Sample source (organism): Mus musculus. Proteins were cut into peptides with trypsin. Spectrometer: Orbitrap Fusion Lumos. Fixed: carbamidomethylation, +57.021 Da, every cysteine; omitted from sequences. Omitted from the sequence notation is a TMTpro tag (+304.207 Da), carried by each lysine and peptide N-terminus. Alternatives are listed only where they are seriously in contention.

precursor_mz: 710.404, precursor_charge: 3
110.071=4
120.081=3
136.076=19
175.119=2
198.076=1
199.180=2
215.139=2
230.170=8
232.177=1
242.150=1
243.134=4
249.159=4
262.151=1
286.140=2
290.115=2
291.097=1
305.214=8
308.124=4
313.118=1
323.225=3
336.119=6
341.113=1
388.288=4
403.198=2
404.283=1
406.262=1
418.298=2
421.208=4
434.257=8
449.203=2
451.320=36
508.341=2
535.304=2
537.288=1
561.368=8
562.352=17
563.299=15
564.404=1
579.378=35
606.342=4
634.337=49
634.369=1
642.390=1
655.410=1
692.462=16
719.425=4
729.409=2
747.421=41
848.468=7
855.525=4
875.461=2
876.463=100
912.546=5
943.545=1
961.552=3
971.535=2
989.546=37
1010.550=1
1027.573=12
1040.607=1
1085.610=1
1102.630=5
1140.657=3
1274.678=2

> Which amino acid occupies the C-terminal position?
That is lysine (K).

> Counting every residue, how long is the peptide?
The peptide has 13 residues.

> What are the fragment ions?
451.320 y1 +K; 579.378 y2 +Q; 692.462 y3 +I; 855.525 y4 +Y; 912.546 y5 +G; 1027.573 y6 +N[+0.9840]; 1140.657 y7 +I; 434.257 b1 +E; 563.299 b2 +E; 634.337 b3 +A; 747.421 b4 +L; 876.463 b5 +E; 989.546 b6 +L; 1102.630 b7 +I; 1274.678 b9 +N[+0.9840]G; 561.368 y2-H2O; 562.352 y2-NH3; 1010.550 y6-NH3; 729.409 b4-H2O; 971.535 b6-H2O; 406.262 a1; 535.304 a2; 606.342 a3; 719.425 a4; 848.468 a5; 961.552 a6; 215.139 internal LE-CO; 242.150 internal IQ; 243.134 internal LE; 286.140 internal IN[+0.9840]G; 336.119 internal N[+0.9840]GY; 449.203 internal IN[+0.9840]GY; 136.076 imm. Y; 305.214 cleaved tag

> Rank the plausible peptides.
* EEALELIN[+0.9840]GYIQK (prob. 99%)

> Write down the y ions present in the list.
y1, y2, y3, y4, y5, y6 and y7.

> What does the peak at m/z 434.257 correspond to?
At m/z 434.257: b1, corresponding to the first residue (E), charge 1+.

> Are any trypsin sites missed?
No missed cleavages.

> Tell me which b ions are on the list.
b1, b2, b3, b4, b5, b6, b7 and b9.